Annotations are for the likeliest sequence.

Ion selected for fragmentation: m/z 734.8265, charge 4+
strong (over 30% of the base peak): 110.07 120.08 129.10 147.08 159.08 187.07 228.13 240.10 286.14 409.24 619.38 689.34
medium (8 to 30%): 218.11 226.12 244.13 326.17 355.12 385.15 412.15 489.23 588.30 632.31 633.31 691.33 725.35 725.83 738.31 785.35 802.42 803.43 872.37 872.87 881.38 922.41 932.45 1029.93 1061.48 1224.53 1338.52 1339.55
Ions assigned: 147.08 is y1, 218.11 is y2, 785.35 is y8, 922.41 is y9, 738.31 is y14^2+, 881.38 is y17^2+, 187.07 is b2, 286.14 is b3, 872.37 is y17-18^2+, 872.87 is y17-17^2+, 159.08 is a2, 228.13 is internal VQ, 110.07 is immonium H, 120.08 is immonium F
Leading candidate: DAVQQDGFNSLNTAHATEN(deam)HGTGNHTAQ (confidence 65%); else DAVQQDGFNSLN(deam)TAHATENHGTGNHTAQ (confidence 20%)
Localization is not certain.
Species: Homo sapiens
Measured neutral mass: 2935.277 Da

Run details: Biological source: Homo sapiens. The sample: clinical group: histologically normal; time: adult; material: CD8+ T cells; extract: basic reversed-phase peptide fractionation; method: basic reversed-phase fractionation, LTQ Orbitrap Elite; fraction: 22. Fragmentation by HCD.